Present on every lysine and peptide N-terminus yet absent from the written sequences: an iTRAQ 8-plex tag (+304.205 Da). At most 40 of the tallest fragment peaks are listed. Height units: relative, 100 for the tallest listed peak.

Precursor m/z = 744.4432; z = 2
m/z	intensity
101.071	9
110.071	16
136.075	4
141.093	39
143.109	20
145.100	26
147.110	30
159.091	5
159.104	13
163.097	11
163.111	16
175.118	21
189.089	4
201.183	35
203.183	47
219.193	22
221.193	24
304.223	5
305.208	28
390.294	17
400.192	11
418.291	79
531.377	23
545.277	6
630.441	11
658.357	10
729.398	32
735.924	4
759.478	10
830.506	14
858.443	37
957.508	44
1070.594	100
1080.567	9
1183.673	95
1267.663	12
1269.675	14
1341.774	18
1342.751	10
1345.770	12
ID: IIVEALQNQR
Confidence: 99%
Elemental formula: C58[13C]7H114N19[15N]O19 | Theoretical neutral mass: 1486.8774 Da | Peptide ends: one end was not made by the enzyme | Stretches of unproven order: Q7-Q9
Peak labels: 175.118 y1; 545.277 y4; 658.357 y5; 729.398 y6; 858.443 y7; 957.508 y8; 1070.594 y9; 418.291 b1; 531.377 b2; 630.441 b3; 759.478 b4; 400.192 y3-NH3; 390.294 a1; 735.924 parent-NH3 2+; 101.071 imm Q

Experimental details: The proteins had been digested by trypsin. The mass spectrometer used for acquisition was Q Exactive.